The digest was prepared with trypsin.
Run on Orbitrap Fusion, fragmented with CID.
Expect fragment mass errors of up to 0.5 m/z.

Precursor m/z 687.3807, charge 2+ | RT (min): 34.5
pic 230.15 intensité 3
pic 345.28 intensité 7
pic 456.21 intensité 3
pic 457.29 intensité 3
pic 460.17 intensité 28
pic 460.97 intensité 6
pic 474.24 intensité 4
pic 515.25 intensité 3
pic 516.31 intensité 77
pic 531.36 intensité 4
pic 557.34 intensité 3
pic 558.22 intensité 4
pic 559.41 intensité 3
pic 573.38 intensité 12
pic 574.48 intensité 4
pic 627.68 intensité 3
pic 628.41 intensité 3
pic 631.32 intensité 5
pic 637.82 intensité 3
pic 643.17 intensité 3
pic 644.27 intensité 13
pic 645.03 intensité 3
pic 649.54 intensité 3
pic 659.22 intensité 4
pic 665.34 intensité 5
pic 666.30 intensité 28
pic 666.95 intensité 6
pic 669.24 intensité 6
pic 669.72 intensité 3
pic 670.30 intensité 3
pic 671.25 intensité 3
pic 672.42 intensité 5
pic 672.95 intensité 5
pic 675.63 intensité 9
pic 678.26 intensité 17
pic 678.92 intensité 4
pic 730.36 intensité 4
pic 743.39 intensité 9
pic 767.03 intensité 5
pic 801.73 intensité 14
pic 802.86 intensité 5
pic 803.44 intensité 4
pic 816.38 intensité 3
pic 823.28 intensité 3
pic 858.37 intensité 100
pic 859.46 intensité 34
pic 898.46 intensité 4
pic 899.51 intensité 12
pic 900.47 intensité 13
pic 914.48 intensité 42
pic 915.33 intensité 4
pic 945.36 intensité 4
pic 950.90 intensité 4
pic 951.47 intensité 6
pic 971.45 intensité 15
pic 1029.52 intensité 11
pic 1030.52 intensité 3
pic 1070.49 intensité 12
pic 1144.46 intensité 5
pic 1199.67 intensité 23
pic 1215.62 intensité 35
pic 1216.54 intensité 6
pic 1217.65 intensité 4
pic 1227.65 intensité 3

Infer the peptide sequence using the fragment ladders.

Precursor m/z = 687.3807, charge = 2+, neutral mass = 1372.747 Da.

y series | from C-terminus | start H2O + H+ (19.018):
y ion 516.31: +497.29 = a gap, not read here
y ion 631.32: +115.01 = D
y ion 730.36: +99.04 = V
y ion 914.48: +184.12 = possibly A + L/I, or P + S (order not shown)
y ion 1029.52: +115.04 = D
MH+ - last y ion: 344.23 = D with the terminal +229.16

b ions in order from the N-terminus, measured from a proton (1.007):
b1 345.28: +344.27 = D with the terminal +229.16
b2 460.17: +114.89 = D
b3 573.38: +113.21 = L/I
b4 644.27: +70.89 = A
b5 743.39: +99.12 = V
b6 858.37: +114.98 = D
b7 971.45: +113.08 = L/I
b8 1070.49: +99.04 = V
b9 1199.67: +129.18 = E
The whole peptide (MH+ - H2O) lies 156.07 above the last b ion, matching R

The peptide comes out as [TMT6plex]-DDLAVDLVER, calculated mass 1372.740 Da. These steps cannot tell L from I.

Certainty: very strong
What each peak is: 858.37 (b6), 516.31 (y4), 914.48 (y8), 859.46 (b6 isotope), 460.17 (b2), 1199.67 (b9), 678.26 (parent-H2O^2), 971.45 (b7), 644.27 (b4), 1070.49 (b8), 573.38 (b3), 1029.52 (y9), 743.39 (b5), 345.28 (b1), 631.32 (y5), 574.48 (b3 isotope), 915.33 (y8 isotope), 730.36 (y6), 1030.52 (y9 isotope), 515.25 (y9^2)